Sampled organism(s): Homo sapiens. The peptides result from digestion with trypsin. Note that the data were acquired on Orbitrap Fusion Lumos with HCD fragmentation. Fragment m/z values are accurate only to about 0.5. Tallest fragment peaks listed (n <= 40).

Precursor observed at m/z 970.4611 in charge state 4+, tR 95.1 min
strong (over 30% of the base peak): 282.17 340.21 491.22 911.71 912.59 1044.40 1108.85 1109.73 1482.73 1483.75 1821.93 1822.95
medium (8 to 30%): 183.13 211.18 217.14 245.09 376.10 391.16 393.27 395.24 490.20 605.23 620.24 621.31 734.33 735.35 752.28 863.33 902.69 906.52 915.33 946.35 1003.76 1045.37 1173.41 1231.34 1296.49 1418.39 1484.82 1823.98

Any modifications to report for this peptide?
Yep: oxidation on M1.

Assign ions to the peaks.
[(245.09, "b2-17"), (391.16, "b3"), (393.27, "y3"), (490.20, "b4"), (605.23, "b5"), (621.31, "y5"), (734.33, "b6-18 or y6"), (752.28, "b6"), (863.33, "y7 or y14^2"), (911.71, "y15^2"), (915.33, "b7"), (1003.76, "y17^2"), (1044.40, "b8"), (1045.37, "b8 isotope"), (1108.85, "y19^2"), (1173.41, "y20^2"), (1296.49, "y22^2"), (1418.39, "y24^2"), (1482.73, "y12"), (1483.75, "y12 isotope"), (1821.93, "y15"), (1822.95, "y15 isotope")]

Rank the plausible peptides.
* M[+15.9949]NEVDFYEPFMDEPIAIPNKPYTEEELVEFVK, probability 99%

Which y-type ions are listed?
y3, y5, y12, y15, y17, y19, y20, y22 and y24.

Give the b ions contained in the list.
b3, b4, b5, b6, b7 and b8.

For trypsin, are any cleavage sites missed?
The peptide contains none.